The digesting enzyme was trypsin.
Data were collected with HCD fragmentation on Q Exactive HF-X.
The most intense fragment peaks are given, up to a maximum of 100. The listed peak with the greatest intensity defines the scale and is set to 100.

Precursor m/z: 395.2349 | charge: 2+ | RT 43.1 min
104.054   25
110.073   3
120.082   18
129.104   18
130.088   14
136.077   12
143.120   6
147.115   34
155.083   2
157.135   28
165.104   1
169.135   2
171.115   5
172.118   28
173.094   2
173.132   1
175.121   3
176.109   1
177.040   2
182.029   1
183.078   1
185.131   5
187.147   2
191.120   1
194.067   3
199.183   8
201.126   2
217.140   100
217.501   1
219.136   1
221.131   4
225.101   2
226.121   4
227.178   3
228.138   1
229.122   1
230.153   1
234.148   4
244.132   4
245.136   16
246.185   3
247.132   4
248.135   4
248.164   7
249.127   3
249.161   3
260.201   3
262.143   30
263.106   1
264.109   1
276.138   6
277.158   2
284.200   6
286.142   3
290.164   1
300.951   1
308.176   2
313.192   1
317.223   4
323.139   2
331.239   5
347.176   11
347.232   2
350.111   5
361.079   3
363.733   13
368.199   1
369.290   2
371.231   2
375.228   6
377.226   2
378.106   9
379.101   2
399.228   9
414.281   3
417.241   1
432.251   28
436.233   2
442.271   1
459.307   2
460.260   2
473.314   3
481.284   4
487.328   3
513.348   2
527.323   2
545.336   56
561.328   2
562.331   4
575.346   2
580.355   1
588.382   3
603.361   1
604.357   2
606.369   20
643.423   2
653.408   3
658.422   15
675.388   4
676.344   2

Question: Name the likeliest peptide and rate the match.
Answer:
  MIIGIDK: 99%

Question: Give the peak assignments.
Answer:
imm M	104.054
y1-18	129.104
y1-17	130.088
int. IG-28	143.120
y1	147.115
int. IG	171.115
int. II-28	199.183
int. ID-28	201.126
a2	217.140
int. II	227.178
int. ID	229.122
y2-18	244.132
b2	245.136
y2	262.143
int. IIG	284.200
int. GID	286.142
y3	375.228
int. IGID	399.228
y4	432.251
y5-18	527.323
y5	545.336
y6	658.422

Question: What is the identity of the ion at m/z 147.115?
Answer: Peak m/z 147.115 -> y1: the last residue (K), charge 1+.